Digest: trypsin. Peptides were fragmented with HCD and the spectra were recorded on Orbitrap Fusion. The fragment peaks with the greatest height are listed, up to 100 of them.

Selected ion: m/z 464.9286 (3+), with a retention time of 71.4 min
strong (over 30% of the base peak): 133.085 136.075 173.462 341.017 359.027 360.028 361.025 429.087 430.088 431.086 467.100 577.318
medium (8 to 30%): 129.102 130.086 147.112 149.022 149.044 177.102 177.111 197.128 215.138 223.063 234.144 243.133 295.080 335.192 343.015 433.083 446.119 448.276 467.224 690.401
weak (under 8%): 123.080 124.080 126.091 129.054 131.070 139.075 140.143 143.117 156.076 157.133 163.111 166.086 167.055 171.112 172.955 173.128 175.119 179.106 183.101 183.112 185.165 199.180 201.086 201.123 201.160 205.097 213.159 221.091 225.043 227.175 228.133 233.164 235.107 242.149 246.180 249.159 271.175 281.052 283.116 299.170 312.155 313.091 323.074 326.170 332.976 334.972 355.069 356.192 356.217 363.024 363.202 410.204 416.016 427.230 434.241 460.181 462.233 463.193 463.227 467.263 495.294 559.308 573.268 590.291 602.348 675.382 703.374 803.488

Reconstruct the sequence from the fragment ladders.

The precursor ion (m/z 464.9286, charge 3+) has a neutral mass of 1391.764 Da.

y-ion ladder, read starting at the C-terminus, from H2O plus a proton (19.018):
y1 147.112: +128.094 = K
y2 234.144: +87.032 = S
y3 335.192: +101.048 = T
y4 448.276: +113.084 = L/I
y5 577.318: +129.042 = E
y6 690.401: +113.083 = L/I
y7 803.488: +113.087 = L/I
Last y -> MH+ (whole peptide): 589.28 = a gap that this step does not resolve

b fragments, read from the N-terminus, starting with one proton (1.007):
b ion 228.133: +227.126 = a gap (could be A + R, or L/I + N, or Q + V, in either order)
b ion 356.192: +128.059 = Q
b ion 427.230: +71.038 = A
b ion 590.291: +163.061 = Y
b ion 703.374: +113.083 = L/I

That gives (227.126 Da)QAYLLELTSK; these steps do not settle the rest. I and L are not distinguished.

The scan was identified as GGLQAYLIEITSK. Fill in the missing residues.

Gap 227.126 -> GGL (227.127)
Whole peptide: calculated 1391.766 Da, measured 1391.764.

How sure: 0.99
Fragment matches: [(147.112, "y1+"), (234.144, "y2+"), (335.192, "y3+"), (448.276, "y4+"), (577.318, "y5+"), (690.401, "y6+"), (803.488, "y7+"), (228.133, "b3+"), (356.192, "b4+"), (427.230, "b5+"), (590.291, "b6+"), (703.374, "b7+"), (129.102, "y1-H2O+"), (130.086, "y1-NH3+"), (559.308, "y5-H2O+"), (410.204, "b5-NH3+"), (573.268, "b6-NH3+"), (675.382, "a7+"), (136.075, "imm(Y)")]